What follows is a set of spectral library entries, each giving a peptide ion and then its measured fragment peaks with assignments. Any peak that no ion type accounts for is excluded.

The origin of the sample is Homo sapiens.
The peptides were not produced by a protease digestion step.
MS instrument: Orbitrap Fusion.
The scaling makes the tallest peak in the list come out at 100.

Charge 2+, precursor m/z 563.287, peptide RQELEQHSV
-----
84.04 / 1.6 "immonium E-H2O"
86.10 / 1.8 "immonium L/I"
110.07 / 11.1 "immonium H"
414.21 / 2.0 "b3"
527.30 / 2.1 "b4"
628.35 / 3.1 "a5"
656.34 / 8.4 "b5"
756.40 / 4.7 "a6"
767.37 / 1.2 "b6-NH3"
784.40 / 13.4 "b6"
893.47 / 3.0 "a7"
921.46 / 6.3 "b7"
980.50 / 1.5 "a8"
1008.49 / 5.4 "b8"
1125.57 / 100.0 "precursor"
-----
Confidence: 0.99